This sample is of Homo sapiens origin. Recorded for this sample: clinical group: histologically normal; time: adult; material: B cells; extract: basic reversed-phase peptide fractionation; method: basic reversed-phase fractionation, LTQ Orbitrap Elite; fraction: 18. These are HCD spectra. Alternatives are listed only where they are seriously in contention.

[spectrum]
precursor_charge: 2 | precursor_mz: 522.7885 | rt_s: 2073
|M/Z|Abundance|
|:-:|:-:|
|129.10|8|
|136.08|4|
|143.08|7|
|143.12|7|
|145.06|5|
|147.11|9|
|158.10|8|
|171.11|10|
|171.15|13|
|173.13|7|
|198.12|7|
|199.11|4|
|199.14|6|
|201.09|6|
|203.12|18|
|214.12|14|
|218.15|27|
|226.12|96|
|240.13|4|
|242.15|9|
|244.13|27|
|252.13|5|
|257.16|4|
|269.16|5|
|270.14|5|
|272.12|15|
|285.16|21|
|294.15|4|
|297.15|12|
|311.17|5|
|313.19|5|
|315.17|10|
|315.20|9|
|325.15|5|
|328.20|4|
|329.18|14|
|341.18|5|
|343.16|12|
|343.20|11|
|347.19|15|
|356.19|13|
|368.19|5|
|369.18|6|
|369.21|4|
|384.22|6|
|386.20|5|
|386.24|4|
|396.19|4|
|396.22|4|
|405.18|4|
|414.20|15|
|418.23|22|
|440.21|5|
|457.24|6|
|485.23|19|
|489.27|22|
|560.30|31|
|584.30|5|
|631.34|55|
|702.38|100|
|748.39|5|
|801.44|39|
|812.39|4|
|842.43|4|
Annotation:
mz,ion
147.11,y1
218.15,y2
347.19,y3
418.23,y4
489.27,y5
560.30,y6
631.34,y7
702.38,y8
801.44,y9
145.06,b2
244.13,b3
343.20,b4
129.10,y1-H2O
329.18,y3-H2O
226.12,b3-H2O
396.22,b5-H2O
315.20,a4
143.08,int. AA
143.12,int. VA-CO
171.11,int. VA
171.15,int. VV-CO
199.14,int. VV
201.09,int. AE
214.12,int. AAA
242.15,int. VAA
272.12,int. AAE
285.16,int. AAAA
313.19,int. VAAA
343.16,int. AAAE
Ranking: {"GSVVAAAAAEAK": "99%"}
PTMs: none | Calculated mass: 1043.5611 Da | Bonds covered: 10 of 11 | From protein: Methyl-CpG-binding protein 2 (MECP2, P51608) | Protein positions: 273-284 | Species: Homo sapiens | Precursor neutral mass: 1043.562 Da | Order taken from the database: G1-S2